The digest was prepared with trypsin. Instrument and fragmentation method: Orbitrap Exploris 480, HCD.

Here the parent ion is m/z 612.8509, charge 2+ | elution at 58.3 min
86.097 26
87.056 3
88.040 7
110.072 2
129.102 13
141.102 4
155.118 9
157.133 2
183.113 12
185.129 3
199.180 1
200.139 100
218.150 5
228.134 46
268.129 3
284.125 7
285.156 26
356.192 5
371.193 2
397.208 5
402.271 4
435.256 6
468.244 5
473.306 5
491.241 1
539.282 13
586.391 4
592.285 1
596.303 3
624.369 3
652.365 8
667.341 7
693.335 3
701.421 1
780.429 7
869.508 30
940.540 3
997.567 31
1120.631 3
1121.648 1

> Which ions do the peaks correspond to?
218.150,y2
402.271,y4
473.306,y5
586.391,y6
701.421,y7
869.508,y9
435.256,y9++
940.540,y10
997.567,y11
228.134,b2
285.156,b3
356.192,b4
268.129,b3-NH3
87.056,a1
200.139,a2
157.133,int IA-CO
185.129,int IA
284.125,int PAD
371.193,int ADIA
397.208,int PADI
468.244,int PADIA
539.282,int PADIAA
86.097,immonium L/I
88.040,immonium D

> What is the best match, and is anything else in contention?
{"NIGAPADIAALKA": 0.99}

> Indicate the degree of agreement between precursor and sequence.
Error in ppm: -0.1 (calculated m/z 612.8510).